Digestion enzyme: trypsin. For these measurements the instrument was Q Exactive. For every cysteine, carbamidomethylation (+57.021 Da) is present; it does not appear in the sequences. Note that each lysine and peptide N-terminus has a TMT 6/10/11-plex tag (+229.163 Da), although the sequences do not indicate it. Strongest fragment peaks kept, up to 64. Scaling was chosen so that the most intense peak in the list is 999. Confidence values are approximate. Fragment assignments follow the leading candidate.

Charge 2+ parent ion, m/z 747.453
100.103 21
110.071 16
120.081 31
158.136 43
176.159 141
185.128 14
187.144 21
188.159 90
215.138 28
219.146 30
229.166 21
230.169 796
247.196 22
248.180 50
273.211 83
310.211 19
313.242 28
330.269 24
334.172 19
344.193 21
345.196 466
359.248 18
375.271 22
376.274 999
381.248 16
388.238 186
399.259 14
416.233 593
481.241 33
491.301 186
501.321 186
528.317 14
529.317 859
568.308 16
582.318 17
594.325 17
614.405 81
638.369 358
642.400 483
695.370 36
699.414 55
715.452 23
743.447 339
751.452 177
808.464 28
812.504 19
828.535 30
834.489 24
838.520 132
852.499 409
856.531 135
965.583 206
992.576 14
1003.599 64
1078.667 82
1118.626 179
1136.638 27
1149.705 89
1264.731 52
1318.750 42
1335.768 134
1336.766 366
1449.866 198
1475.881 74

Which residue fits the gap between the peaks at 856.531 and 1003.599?
A gap of 147.068 fits phenylalanine (F), residue mass 147.068.

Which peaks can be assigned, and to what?
* 376.27 = y(1)
* 491.30 = y(2)
* 638.37 = y(3)
* 751.45 = y(4)
* 852.50 = y(5)
* 965.58 = y(6)
* 1078.67 = y(7)
* 1149.71 = y(8)
* 345.20 = b(1)
* 416.23 = b(2)
* 529.32 = b(3)
* 642.40 = b(4)
* 743.45 = b(5)
* 856.53 = b(6)
* 1003.60 = b(7)
* 1118.63 = b(8)
* 359.25 = y(1)-NH3
* 834.49 = y(5)-H2O
* 838.52 = b(6)-H2O
* 388.24 = a(2)
* 501.32 = a(3)
* 614.41 = a(4)
* 715.45 = a(5)
* 828.54 = a(6)
* 185.13 = internal AL
* 187.14 = internal IT-CO
* 215.14 = internal IT
* 399.26 = internal ALIT
* 120.08 = F immonium
* 230.17 = whole tag

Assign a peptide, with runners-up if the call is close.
{"DALITIFDK": "firm"}